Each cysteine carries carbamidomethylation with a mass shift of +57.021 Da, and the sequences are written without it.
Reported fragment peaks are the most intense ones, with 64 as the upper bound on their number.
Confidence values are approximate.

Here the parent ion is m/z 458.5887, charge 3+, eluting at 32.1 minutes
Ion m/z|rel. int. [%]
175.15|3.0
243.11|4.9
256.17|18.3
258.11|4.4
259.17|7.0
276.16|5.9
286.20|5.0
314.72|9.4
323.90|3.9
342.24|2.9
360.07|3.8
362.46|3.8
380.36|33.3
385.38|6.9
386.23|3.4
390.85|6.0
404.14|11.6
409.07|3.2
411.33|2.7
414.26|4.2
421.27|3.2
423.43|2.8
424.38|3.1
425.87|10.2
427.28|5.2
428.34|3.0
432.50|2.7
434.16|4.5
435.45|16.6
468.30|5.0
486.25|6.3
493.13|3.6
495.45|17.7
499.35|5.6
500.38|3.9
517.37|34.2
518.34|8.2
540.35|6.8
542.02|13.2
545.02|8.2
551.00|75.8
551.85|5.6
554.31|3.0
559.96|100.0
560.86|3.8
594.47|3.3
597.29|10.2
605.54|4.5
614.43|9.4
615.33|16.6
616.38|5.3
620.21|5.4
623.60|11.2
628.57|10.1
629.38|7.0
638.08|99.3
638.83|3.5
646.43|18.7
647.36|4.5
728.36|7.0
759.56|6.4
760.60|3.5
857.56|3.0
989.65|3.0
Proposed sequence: [Formyl]-VKETELELKEK (0.80); alternatively VK[Formyl]ETELELKEK (0.10)
Same sequence; the site is what is uncertain.
Protein's organism: Rattus norvegicus
Observed mass: 1372.744 Da
Identified fragments for the first candidate: 276.16 [y2+ +EK], 517.37 [y4+ +LK], 646.43 [y5+ +E], 323.90 [y5++], 759.56 [y6+ +L], 380.36 [y6++], 989.65 [y8+ +TE], 495.45 [y8++], 559.96 [y9++ +E], 256.17 [b2+ +[Formyl]-VK], 385.38 [b3+ +E], 615.33 [b5+ +TE], 728.36 [b6+ +L], 857.56 [b7+ +E], 614.43 [b10++ +LKE], 499.35 [y4-H2O+], 314.72 [y5-H2O++], 551.00 [y9-H2O++], 468.30 [b4-H2O+], 597.29 [b5-H2O+], 518.34 [y4+ 13C], 616.38 [b5+ 13C], 647.36 [y5+ 13C], 760.60 [y6+ 13C]

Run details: Organism: Rattus norvegicus. The proteins were cleaved with trypsin. Instrument for these spectra: LTQ Orbitrap Elite. Fragment tolerance: 0.5 m/z.